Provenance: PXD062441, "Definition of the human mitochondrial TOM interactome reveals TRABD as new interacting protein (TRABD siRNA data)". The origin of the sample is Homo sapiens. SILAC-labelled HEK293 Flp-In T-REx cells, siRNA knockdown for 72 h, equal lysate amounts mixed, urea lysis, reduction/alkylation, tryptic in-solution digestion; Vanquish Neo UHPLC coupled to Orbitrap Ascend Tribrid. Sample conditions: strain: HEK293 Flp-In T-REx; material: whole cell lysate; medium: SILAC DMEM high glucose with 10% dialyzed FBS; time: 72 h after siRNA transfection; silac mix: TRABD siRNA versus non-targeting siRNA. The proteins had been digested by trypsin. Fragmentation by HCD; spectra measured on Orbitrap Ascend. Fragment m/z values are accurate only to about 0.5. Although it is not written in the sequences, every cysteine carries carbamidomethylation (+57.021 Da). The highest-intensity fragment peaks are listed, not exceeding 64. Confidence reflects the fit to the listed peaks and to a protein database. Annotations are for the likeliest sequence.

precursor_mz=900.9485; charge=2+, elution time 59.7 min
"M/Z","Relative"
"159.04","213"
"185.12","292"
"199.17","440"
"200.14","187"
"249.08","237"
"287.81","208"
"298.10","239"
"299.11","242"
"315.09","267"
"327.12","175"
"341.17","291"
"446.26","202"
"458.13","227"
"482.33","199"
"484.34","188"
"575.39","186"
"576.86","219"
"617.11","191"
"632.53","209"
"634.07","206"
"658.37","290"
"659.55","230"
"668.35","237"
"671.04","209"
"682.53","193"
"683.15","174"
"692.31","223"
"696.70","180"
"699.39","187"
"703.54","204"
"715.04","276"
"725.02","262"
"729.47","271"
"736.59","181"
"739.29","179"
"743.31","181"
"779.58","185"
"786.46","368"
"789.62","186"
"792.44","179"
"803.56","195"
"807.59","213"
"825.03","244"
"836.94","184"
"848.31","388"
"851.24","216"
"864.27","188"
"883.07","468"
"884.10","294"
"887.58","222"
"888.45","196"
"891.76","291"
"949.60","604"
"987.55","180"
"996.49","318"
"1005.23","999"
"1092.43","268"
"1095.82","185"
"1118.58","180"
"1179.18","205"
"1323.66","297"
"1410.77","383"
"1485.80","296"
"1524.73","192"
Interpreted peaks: y1+ +R[Label:13C(6)15N(4)] = 185.12 | y2+ +N = 299.11 | y5+ +PYV = 658.37 | y6+ +A = 729.47 | y8+ +GY = 949.60 | y11++ +GFI = 634.07 | y12+ +G = 1323.66 | y13+ +S = 1410.77 | y14+ +N = 1524.73 | b7+ = 739.29 | b6-NH3+ = 575.39 | b14-NH3+ = 1485.80 | a2+ = 249.08
Candidate sequences:
1. YLNSGGFIGYAPYVNR[Label:13C(6)15N(4)] (confident, 98%)
Modified residues: a heavy SILAC label on R16
Chemical formula: C78[13C]6H119N17[15N]4O23
Calculated monoisotopic mass: 1799.8870 Da
Precursor error: -2.5 ppm
Matched intensity: 23%
Bond coverage: 10 of 15
Taxon: Homo sapiens
Neutral mass: 1799.882 Da